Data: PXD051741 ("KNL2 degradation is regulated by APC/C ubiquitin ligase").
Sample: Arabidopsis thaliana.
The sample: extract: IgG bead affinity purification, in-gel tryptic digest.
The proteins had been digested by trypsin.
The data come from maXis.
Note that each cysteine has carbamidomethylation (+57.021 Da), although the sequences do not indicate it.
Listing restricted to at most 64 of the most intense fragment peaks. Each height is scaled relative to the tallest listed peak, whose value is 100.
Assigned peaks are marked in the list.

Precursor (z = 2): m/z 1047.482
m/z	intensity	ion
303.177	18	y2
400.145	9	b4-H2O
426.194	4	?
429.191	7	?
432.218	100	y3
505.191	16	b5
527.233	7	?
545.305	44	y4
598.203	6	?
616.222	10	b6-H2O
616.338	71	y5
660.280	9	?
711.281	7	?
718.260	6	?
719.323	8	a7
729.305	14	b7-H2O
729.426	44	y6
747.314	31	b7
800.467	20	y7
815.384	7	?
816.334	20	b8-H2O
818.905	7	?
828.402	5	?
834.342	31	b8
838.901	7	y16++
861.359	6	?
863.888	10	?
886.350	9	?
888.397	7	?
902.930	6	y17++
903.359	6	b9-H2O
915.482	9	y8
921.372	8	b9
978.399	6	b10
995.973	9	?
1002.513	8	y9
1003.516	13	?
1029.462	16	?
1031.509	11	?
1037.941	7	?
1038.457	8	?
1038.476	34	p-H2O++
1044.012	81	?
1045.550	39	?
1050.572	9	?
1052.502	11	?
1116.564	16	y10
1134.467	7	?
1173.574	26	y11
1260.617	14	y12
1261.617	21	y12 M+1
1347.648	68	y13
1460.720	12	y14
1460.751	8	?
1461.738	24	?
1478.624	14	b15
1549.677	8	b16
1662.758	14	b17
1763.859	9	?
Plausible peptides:
1. SDSQSELSSGNSDALAIEQR: 99%
Chemical formula: C82H136N26O38 | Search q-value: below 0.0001 | Order not shown by the fragments: S1-S3, Q19-R20